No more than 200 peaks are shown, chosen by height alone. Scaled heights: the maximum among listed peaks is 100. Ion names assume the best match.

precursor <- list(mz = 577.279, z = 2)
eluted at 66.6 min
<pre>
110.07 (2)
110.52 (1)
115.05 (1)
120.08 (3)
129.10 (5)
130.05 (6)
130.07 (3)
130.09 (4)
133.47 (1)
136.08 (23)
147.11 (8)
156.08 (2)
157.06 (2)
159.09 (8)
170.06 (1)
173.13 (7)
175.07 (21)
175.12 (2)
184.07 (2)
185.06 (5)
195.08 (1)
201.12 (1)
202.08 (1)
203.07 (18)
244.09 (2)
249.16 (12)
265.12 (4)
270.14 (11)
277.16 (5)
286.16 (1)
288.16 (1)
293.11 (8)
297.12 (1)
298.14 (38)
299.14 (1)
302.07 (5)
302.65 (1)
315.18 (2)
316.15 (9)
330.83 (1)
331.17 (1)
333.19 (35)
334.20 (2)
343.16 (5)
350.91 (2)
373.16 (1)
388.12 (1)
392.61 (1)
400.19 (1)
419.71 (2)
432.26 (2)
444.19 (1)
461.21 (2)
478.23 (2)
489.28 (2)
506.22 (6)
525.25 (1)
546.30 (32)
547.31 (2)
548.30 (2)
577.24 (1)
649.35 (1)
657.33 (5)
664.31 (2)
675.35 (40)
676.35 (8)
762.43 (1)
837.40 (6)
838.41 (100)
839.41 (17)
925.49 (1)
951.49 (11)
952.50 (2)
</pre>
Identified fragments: y1 147.11; y2 333.19; y3 432.26; y4 489.28; y5 546.30; y6 675.35; y7 838.41; y7++ 419.71; y8 951.49; b2 203.07; b3 316.15; y1-H2O 129.10; y1-NH3 130.09; y6-H2O 657.33; b2-H2O 185.06; b3-H2O 298.14; b4-H2O 461.21; a2 175.07; a3 288.16; int GG 115.05; int SI-CO 173.13; int SI 201.12; int EGG 244.09; int IY-CO 249.16; int YE-CO 265.12; int IY 277.16; int YE 293.11; int EGGV 343.16; int GGVW 400.19; imm(Y) 136.08; imm(W) 159.09; b3-H2O M+1 299.14; y2 M+1 334.20; y5 M+1 547.31; y6 M+1 676.35; y7 M+1 839.41; y8 M+1 952.50
Top hit: DSIYEGGVWK (prob. 99%)
Chemical formula: C53H76N12O17
Calculated mass: 1152.5451 Da
Explained intensity: 84%
Observed mass: 1152.543 Da
Order taken from the database: D1-S2

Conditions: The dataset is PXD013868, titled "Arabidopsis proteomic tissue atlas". Sample from Arabidopsis thaliana. Experimental condition: strain: Columbia-0; genotype: wild type. Peptides were generated by digestion with trypsin. Precursors were fragmented using HCD; instrument: Q Exactive HF.